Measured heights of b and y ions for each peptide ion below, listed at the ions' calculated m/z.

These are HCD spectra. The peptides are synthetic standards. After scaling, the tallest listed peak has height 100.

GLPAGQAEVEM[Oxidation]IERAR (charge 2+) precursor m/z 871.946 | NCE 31
171.113	7	b2
175.119	60	y1
246.156	15	y2
268.166	19	b3
396.224	8	b5
402.257	36	y3
524.283	11	b6
531.300	6	y4
595.320	11	b7
702.849	10	y12++
724.362	11	b8
786.894	100	y14++
791.419	15	y6
823.431	11	b9
843.436	13	y15++
952.473	8	b10
1019.530	7	y8
1219.610	11	y10
1568.774	5	b15

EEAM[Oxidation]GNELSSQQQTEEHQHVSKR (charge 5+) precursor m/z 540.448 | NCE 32
175.119	24	y1
259.092	7	b2
377.720	3	y6++
390.246	27	y3
417.546	6	y10+++
446.249	26	y7++
460.232	5	y11+++
477.165	8	b4
489.314	18	y4
502.918	7	y12+++
510.770	27	y8++
545.605	8	y13+++
574.615	19	y14+++
575.292	32	y9++
603.626	31	y15+++
625.815	100	y10++
641.321	6	y16+++
648.229	13	b6
689.845	50	y11++
753.874	59	y12++
777.272	41	b7
817.903	13	y13++
861.419	14	y14++
891.491	7	y7
904.935	11	y15++
1020.533	4	y8

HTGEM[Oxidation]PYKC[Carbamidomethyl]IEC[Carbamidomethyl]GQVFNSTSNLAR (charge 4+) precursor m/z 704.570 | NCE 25
175.119	3	y1
239.114	2	b2
246.156	8	y2
286.610	3	b5++
359.240	2	y3
431.723	3	y8++
454.865	6	b11+++
473.283	3	y4
505.257	12	y9++
508.209	3	b12+++
527.216	7	b13+++
554.791	3	y10++
560.315	23	y5
569.902	15	b14+++
572.213	14	b5
602.925	22	b15+++
617.273	11	b10++
661.363	26	y6
681.794	34	b11++
718.973	22	b18+++
748.395	36	y7
761.810	20	b12++
790.321	11	b13++
832.329	7	b7
854.350	100	b14++
857.375	6	b22+++
862.438	50	y8
903.884	87	b15++
977.418	10	b16++
992.472	17	y17++
1009.506	52	y9
1034.440	3	b17++
1108.575	8	y10

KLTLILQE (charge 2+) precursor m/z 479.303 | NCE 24
148.060	59	y1
242.186	6	b2
276.119	34	y2
285.205	1	b5++
341.747	18	b6++
343.234	7	b3
389.203	31	y3
405.776	8	b7++
456.318	18	b4
502.287	7	y4
569.402	100	b5
615.371	2	y5
682.486	73	b6
716.419	2	y6
810.545	36	b7

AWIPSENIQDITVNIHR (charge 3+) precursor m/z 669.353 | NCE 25
175.119	2	y1
258.124	54	b2
312.178	2	y2
371.208	7	b3
425.262	1	y3
539.305	3	y4
638.373	1	y5
661.862	1	y11++
684.335	1	b6
726.384	1	y12++
739.421	4	y6
769.900	3	y13++
798.378	1	b7
818.426	100	y14++
852.505	2	y7
874.968	16	y15++
967.532	2	y8
1095.591	3	y9
1154.548	1	b10
1208.675	1	y10
1322.718	1	y11
1451.760	1	y12

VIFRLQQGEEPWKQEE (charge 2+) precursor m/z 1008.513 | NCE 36
148.060	19	y1
213.160	18	b2
277.103	2	y2
360.228	3	b3
405.162	7	y3
471.780	2	b8++
516.329	23	b4
533.257	33	y4
536.301	3	b9++
600.822	2	b10++
629.413	9	b5
649.349	1	b11++
719.336	3	y5
742.388	1	b12++
757.472	20	b6
806.436	2	b13++
816.389	12	y6
870.465	14	b14++
885.531	18	b7
934.986	4	b15++
942.552	9	b8
1071.595	51	b9
1200.637	100	b10
1297.690	6	b11
1483.769	17	b12
1611.864	13	b13
1656.798	1	y13

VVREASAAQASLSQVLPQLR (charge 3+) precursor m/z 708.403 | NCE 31
175.119	15	y1
199.144	1	b2
257.161	6	y4++
288.203	4	y2
355.245	2	b3
357.201	4	b7++
392.719	7	b8++
456.749	21	b9++
492.267	16	b10++
513.314	100	y4
535.783	11	b11++
555.325	4	b5
592.325	3	b12++
626.398	54	y5
635.841	5	b13++
642.357	4	b6
699.870	6	b14++
713.394	15	b7
725.467	36	y6
749.405	10	b15++
784.431	22	b8
853.525	14	y7
912.490	16	b9
940.557	44	y8
983.527	11	b10
1070.559	13	b11
1140.674	6	y10
1183.643	7	b12
1211.711	3	y11
1270.675	3	b13

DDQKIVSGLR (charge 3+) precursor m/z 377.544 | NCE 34
144.605	1	y2++
175.119	31	y1
216.632	3	y4++
231.061	12	b2
266.166	1	y5++
288.203	7	y2
322.708	1	y6++
345.224	29	y3
359.120	15	b3
386.756	2	y7++
432.257	100	y4
487.215	7	b4
508.298	1	y9++
531.325	26	y5
600.299	16	b5
644.409	10	y6
699.367	1	b6
772.504	1	y7

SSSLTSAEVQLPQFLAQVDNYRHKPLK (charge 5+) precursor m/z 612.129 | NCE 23
147.113	1	y1
175.071	7	b2
262.103	2	b3
357.250	2	y3
375.187	3	b4
423.907	1	y10+++
466.593	2	y11+++
476.235	5	b5
490.272	4	y12+++
527.967	2	y13+++
528.309	5	y8++
563.267	3	b6
576.990	2	y14+++
585.823	6	y9++
619.676	1	y15+++
634.304	3	b7
635.357	8	y10++
652.027	100	y16+++
689.721	25	y17+++
699.386	13	y11++
732.408	11	y18+++
734.905	28	y12++
763.347	13	b8
765.430	6	y19+++
791.447	8	y13++
808.445	2	y20+++
862.415	3	b9
864.981	8	y14++
894.817	1	y23+++
929.010	2	y15++
977.536	19	y16++
990.474	4	b10
1034.078	2	y17++
1098.108	1	y18++
1103.558	2	b11

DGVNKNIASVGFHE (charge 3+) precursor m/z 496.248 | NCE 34
148.060	71	y1
173.056	9	b2
245.108	5	y4++
272.124	6	b3
285.119	100	y2
294.642	5	y5++
314.656	7	b6++
386.167	5	b4
406.717	1	b8++
432.188	12	y3
450.233	2	b9++
489.209	67	y4
514.262	19	b5
551.288	4	y10++
588.278	22	y5
628.305	80	b6
675.310	79	y6
686.354	4	y13++
741.389	31	b7
746.347	23	y7
812.426	3	b8
859.431	3	y8
899.458	2	b9
973.474	2	y9

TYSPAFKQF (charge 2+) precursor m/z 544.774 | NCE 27
166.086	13	y1
265.118	88	b2
294.145	7	y2
320.676	1	y5++
352.150	35	b3
369.203	44	y6++
412.719	34	y7++
422.240	17	y3
462.235	1	b8++
494.250	2	y8++
520.240	1	b5
569.308	18	y4
640.345	14	y5
667.309	2	b6
737.398	97	y6
795.404	2	b7
824.430	100	y7
923.462	6	b8
987.493	2	y8